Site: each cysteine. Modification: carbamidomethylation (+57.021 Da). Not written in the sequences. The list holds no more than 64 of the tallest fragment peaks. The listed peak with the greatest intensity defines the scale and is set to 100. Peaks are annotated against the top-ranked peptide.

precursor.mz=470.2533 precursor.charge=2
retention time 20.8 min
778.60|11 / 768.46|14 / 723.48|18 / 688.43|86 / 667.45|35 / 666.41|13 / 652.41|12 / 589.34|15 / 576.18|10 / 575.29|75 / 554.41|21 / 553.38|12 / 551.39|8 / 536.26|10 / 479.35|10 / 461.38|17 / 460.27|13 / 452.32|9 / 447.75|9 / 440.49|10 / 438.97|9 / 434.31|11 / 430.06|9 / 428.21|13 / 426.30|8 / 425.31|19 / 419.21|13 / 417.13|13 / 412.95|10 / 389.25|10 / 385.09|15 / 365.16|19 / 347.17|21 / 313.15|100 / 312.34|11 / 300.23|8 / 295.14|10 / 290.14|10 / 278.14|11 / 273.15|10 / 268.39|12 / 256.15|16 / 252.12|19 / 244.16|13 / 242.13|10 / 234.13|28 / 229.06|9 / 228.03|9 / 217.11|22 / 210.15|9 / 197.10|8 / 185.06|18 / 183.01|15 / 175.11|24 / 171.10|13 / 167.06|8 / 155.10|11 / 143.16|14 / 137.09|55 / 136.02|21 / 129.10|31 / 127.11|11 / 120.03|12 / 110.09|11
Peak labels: y2 at 313.15 | y5 at 688.43 | y4 at 575.29 | b2-H2O at 234.13 | b3-H2O at 347.17 | b3 at 365.16 | b2 at 252.12 | y1 at 185.06 | parent-H2O^2+ at 461.38 | y3 at 428.21 | immonium F at 120.03 | y4 isotope at 576.18 | y2-H2O at 295.14 | y1-H2O at 167.06
Best hit: DK[Label:13C(6)15N(2)]LFDQR[Label:13C(6)15N(4)]
Match confidence: 0.99
Modified residues: a heavy SILAC label on K2 and a heavy SILAC label on R7
Chemical formula: C28[13C]12H64N6[15N]6O13
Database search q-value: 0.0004
Protein's organism: Homo sapiens
Neutral mass: 938.492 Da

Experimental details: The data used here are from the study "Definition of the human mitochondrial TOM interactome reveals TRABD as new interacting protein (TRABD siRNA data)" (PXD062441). Species of origin: Homo sapiens. Conditions of this sample: strain: HEK293 Flp-In T-REx; material: whole cell lysate; medium: SILAC DMEM high glucose with 10% dialyzed FBS; time: 72 h after siRNA transfection; silac mix: TRABD siRNA versus non-targeting siRNA. The proteins were cleaved with trypsin. Note that the data were acquired on Orbitrap Ascend with HCD fragmentation. Fragment masses are of low resolution, good to about 0.5 m/z.